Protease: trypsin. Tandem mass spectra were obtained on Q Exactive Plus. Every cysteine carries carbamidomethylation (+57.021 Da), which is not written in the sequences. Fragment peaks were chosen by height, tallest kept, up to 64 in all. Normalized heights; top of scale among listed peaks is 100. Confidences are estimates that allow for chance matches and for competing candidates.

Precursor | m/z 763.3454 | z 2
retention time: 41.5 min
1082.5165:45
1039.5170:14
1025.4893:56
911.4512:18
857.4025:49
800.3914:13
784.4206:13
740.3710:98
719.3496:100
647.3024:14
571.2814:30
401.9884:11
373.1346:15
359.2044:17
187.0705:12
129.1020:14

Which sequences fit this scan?
ADADAGPAGGTAPDSPR
Est. probability: 0.99

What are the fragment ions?
y11 at 1025.4893, y9 at 857.4025, y12 at 1082.5165, y5 at 571.2814, y3 at 359.2044, b4 at 373.1346, y8 at 800.3914, b2 at 187.0705

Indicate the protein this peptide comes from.
Cytohesin-2 (Cyth2, A0A991EQU8), residues 24 to 40.

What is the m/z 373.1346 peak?
m/z 373.1346, ion b4, the first 4 residues (ADAD), charge 1+.

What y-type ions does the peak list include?
y3, y5, y8, y9, y11 and y12.

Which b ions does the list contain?
b2 and b4.